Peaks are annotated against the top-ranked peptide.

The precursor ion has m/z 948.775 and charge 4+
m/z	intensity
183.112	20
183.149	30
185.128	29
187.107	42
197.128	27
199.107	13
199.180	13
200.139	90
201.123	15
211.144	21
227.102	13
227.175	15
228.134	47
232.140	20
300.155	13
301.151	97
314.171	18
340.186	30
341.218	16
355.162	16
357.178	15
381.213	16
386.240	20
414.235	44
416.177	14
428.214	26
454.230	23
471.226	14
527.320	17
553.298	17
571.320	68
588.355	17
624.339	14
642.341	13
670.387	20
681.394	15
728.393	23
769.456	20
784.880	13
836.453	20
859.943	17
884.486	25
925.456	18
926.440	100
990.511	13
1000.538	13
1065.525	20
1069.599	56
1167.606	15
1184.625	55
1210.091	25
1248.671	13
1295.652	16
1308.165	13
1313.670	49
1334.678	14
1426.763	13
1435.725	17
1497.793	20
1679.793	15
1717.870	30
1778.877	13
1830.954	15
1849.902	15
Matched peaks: b3 at 301.151, internal NI-CO at 200.139, y5 at 571.320, y10 at 1069.599, y11 at 1184.625, y12 at 1313.670, internal NI at 228.134, b4 at 414.235, b2 at 187.107, y16 at 1717.870, internal PL-CO at 183.149, internal PLE at 340.186, internal AI at 185.128, internal VP at 197.128, y8 at 884.486, internal PEQV at 454.230, internal PL at 211.144, y14 at 1497.793, y6 at 670.387, a4 at 386.240, y7 at 769.456, internal IS-H2O at 183.112, y2 at 232.140, internal AIE at 314.171, b5 at 527.320, internal PEQVV at 553.298, internal NIL at 341.218, y12-H2O at 1295.652, internal PEQ at 355.162, internal IL at 227.175, y11-NH3 at 1167.606, y17 at 1830.954, internal EQV at 357.178, internal IS at 201.123, internal SEAQ at 416.177, y13 at 1426.763, y23++ at 1248.671, internal IL-CO at 199.180, internal LEG at 300.155, internal PE at 227.102, internal PE-CO at 199.107
Top candidate: SVNILISEAQLKPEQVVILGYAIEN(+0.98)GKDVVPLEGR
Certainty: near certain, 99%
Modifications: deamidation on N25
Chemical formula: C170H283N43O54
Matched intensity: 71%
Bonds covered: 17 of 34
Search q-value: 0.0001
From protein: Hydrogenase, iron-sulfur binding protein, putative (CT1248, Q8KD09)
Neutral mass: 3791.071 Da

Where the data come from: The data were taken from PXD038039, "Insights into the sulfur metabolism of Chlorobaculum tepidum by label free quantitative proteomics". The sample analysed here came from Chlorobaculum tepidum TLS. Proteins were subjected to digestion with trypsin. Precursor fragmentation: HCD.